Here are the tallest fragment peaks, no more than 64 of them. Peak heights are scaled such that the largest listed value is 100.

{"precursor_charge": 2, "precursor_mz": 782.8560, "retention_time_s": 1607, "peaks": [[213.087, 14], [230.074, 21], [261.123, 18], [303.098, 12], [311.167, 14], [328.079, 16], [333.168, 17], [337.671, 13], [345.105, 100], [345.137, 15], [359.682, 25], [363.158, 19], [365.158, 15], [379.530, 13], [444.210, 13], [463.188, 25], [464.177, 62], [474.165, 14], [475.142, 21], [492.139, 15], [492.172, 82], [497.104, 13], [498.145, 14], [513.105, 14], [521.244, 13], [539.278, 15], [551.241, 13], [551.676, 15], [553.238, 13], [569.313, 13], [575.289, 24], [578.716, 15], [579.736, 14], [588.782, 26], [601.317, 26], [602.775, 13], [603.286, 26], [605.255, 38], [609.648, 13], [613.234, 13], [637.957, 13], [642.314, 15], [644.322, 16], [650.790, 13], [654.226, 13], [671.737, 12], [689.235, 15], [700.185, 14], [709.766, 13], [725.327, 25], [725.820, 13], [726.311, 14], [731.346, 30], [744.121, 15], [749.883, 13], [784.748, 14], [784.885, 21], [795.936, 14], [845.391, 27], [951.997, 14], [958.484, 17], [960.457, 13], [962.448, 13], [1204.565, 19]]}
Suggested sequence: DNDFISNKGGGVMNP 0.99
Precursor mass error: -0.8 ppm
Bonds covered: 7 of 14
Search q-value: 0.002
From protein: Late embryogenesis abundant protein D-34-like isoform X1 (LOC101495601, A0A1S3DX03)
Location: 148-162
Species: Cicer arietinum
Measured neutral mass: 1563.697 Da
Cleavage: one end was not made by the enzyme
Stretches of unproven order: D1-N2, S6-G11, M13-N14
Interpreted peaks: 213.09 [y2-NH3]; 230.07 [b2]; 328.08 [b3-NH3]; 345.11 [b3]; 464.18 [a4]; 474.17 [b4-H2O]; 475.14 [b4-NH3]; 492.17 [b4]; 553.24 [b11^2]; 602.78 [b12^2]; 605.26 [b5]; 725.33 [b14^2]; 960.46 [y10]; 1204.57 [b12]

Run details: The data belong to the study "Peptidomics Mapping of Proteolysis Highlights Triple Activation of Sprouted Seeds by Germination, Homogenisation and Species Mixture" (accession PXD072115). The instrument in this experiment was timsTOF Pro.